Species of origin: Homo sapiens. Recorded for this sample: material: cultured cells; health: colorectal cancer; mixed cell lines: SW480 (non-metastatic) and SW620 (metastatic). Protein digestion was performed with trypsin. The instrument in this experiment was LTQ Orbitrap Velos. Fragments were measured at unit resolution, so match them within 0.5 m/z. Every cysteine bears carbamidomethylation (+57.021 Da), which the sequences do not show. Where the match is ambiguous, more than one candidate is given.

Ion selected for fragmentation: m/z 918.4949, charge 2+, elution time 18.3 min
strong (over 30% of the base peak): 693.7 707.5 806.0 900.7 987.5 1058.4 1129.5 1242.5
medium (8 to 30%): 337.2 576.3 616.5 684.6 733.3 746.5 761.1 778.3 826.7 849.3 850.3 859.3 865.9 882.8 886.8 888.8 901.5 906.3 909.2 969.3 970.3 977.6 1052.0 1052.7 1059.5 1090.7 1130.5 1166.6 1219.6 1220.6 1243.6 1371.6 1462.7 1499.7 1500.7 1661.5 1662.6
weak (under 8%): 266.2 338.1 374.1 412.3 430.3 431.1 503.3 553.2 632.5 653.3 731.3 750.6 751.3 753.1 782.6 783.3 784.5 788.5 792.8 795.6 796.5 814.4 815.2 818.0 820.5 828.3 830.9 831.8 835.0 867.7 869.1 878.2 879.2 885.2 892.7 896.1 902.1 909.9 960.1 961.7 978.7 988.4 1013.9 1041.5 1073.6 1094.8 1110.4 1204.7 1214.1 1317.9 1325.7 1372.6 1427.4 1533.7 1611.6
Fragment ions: 374.1: y3 +AKR; 859.3: y7; 987.5: y8 +Q; 1058.4: y9 +A; 1129.5: y10 +A; 1242.5: y11 +L; 1371.6: y12 +E; 1499.7: y13 +K; 814.4: y14(2+) +Q; 882.8: y15(2+) +H; 337.2: b3 +AHQ; 707.5: b6 +KEL; 778.3: b7 +A; 849.3: b8 +A; 1462.7: b13; 1533.7: b14 +A; 1041.5: y9-NH3; 576.3: b5-H2O; 909.2: prec-H2O(2+); 850.3: b8 iso1; 988.4: y8 iso1; 1059.5: y9 iso1; 1130.5: y10 iso1; 1243.6: y11 iso1; 1372.6: y12 iso1; 1500.7: y13 iso1
Possible peptides:
#1 AHQKELAAQLNEEAKR - 0.99
Formula: C77H130N26O26; Calculated mass: 1834.9650 Da; Precursor mass error: +5.6 ppm; Matched intensity: 42%; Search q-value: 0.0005; Protein match: FACT complex subunit SPT16 (SUPT16H, Q9Y5B9); Taxon: Homo sapiens; Measured neutral mass: 1834.975 Da; Order taken from the database: L10-E13, K15-R16